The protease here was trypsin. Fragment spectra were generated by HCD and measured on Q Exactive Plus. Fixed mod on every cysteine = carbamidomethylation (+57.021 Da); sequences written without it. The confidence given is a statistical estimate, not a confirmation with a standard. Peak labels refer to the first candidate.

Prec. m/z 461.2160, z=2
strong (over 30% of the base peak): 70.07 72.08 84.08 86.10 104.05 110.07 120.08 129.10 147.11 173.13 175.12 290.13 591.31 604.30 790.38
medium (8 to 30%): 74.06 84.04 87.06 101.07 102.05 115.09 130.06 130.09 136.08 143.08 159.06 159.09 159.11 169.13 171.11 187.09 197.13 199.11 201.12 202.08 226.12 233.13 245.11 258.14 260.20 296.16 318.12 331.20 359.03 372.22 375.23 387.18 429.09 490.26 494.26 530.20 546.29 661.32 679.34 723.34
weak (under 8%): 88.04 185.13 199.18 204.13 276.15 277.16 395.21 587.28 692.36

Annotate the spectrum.
175.12: y1, 375.23: y3, 490.26: y4, 604.30: y5, 790.38: y6, 318.12: b2, 587.28: y5-NH3, 387.18: y6-NH3++, 290.13: a2, 72.08: immonium V, 74.06: immonium T, 87.06: immonium N, 88.04: immonium D, 104.05: immonium M, 159.09: immonium W

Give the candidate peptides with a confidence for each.
1) MWNDTVR (99%)